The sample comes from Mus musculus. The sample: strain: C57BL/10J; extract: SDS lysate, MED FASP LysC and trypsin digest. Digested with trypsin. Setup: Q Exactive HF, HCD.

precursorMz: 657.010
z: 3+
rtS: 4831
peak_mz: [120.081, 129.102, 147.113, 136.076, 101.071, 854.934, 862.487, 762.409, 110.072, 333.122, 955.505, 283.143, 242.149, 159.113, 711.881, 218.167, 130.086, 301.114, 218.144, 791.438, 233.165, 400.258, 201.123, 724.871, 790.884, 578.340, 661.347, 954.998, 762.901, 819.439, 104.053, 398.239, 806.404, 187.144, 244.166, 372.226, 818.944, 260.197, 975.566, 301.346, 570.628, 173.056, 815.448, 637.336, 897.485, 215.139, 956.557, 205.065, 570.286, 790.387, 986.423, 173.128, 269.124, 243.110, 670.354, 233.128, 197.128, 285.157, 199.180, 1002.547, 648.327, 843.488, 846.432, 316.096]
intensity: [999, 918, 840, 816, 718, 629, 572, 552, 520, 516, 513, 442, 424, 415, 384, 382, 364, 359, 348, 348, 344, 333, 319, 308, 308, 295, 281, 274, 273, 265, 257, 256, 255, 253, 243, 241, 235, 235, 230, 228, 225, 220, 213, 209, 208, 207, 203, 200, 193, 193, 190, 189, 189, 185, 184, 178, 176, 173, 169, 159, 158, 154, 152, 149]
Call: M[Oxidation]GQLTTSGAMLANVFQRK
Confidence: 90%
Modifications: oxidation on M1
Theoretical neutral mass: 1967.9921 Da
Share of listed intensity explained: 42%
Protein: RAB11-binding protein RELCH (Relch, Q148V7)
Protein positions: 1198-1215
Residues whose order the peaks leave open: M1-G2, S7-M10, N13-V14, F15-R17
Ions assigned:
120.081	immonium F
129.102	y1-H2O
147.113	y1
101.071	immonium Q
862.487	y7
762.409	y14++
333.122	b3
711.881	y13++
130.086	y1-NH3
791.438	y6
578.340	y4
661.347	y12++
819.439	y15++ 13C
104.053	immonium M
398.239	LANV internal
818.944	y15++
975.566	y8
205.065	b2
269.124	b3-CH4SO
285.157	ANV internal
316.096	b3-NH3